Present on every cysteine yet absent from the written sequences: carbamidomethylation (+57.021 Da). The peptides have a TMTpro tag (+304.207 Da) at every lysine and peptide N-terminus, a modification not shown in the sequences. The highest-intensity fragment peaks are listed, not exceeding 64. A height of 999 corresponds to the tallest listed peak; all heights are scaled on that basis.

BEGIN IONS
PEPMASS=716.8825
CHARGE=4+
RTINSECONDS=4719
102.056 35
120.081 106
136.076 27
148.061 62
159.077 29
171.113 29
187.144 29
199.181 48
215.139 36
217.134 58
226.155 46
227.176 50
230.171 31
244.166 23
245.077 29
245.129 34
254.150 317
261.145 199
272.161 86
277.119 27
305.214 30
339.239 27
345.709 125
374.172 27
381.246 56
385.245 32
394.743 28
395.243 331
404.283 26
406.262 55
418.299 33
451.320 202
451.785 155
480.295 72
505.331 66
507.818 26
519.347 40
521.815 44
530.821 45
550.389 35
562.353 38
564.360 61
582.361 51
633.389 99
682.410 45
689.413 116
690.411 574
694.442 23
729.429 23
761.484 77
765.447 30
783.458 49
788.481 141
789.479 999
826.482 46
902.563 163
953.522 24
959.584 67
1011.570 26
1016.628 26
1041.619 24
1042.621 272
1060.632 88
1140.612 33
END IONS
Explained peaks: 451.320 -> y1, 550.389 -> y2, 694.442 -> y4, 953.522 -> y7, 418.299 -> b1, 519.347 -> b2, 682.410 -> b3, 783.458 -> b4, 1011.570 -> b6, 1140.612 -> b7, 765.447 -> b4-H2O, 102.056 -> immonium E, 120.081 -> immonium F, 136.076 -> immonium Y, 305.214 -> whole tag
Leading candidate: LTYTLDEIEGPFEVGSDGSVK (confidence 0.90)
Mods: only the fixed ones
Molecular formula: C116[13C]14H204N24[15N]4O43
Share of listed intensity explained: 13%
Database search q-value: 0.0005
Observed mass: 2863.501 Da
Stretches of unproven order: L5-D6, I8-V14, G15-D17, G18-S19
Likely co-fragmented peptide: TVGAGVIGTILE, charge 2, m/z 717.43; its peaks: 148.061 -> y1, 261.145 -> y2, 505.331 -> b2, 562.353 -> b3, 633.389 -> b4, 690.411 -> b5, 789.479 -> b6, 902.563 -> b7, 959.584 -> b8, 1060.632 -> b9

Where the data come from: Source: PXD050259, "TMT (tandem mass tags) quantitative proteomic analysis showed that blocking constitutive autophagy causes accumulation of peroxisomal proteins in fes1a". Sampled organism(s): Arabidopsis thaliana. The proteins were cleaved with trypsin. Fragmentation was carried out by HCD, with Q Exactive HF as the instrument.